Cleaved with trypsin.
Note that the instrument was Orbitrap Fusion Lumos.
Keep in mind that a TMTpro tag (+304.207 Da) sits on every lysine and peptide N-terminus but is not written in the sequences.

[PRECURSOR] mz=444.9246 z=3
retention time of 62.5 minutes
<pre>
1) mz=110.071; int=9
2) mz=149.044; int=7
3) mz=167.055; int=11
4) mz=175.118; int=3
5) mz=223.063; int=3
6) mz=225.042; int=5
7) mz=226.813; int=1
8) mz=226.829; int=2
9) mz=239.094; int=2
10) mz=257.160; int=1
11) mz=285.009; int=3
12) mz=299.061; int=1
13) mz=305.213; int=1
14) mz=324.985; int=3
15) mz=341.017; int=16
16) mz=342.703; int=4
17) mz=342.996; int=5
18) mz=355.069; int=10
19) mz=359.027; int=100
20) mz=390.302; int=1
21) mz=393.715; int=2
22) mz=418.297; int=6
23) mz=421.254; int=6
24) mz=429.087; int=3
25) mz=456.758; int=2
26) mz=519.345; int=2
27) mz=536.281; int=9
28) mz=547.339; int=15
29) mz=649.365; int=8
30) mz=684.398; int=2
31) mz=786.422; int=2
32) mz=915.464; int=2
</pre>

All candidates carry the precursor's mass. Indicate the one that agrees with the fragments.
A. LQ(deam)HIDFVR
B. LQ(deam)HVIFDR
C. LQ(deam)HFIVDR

Result: A, LQ(deam)HIDFVR. Count of matched b and y ions: 12 for A, 9 for B and 9 for C.

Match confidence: 99%
Fragment annotation: imm(H) at 110.07, y1 at 175.12, y2-NH3 at 257.16, whole tag at 305.21, b3²⁺ at 342.70, a1 at 390.30, y6²⁺ at 393.72, b1 at 418.30, y3 at 421.25, b5²⁺ at 456.76, a2 at 519.35, y4 at 536.28, b2 at 547.34, y5 at 649.37, b3 at 684.40, y6 at 786.42, y7 at 915.46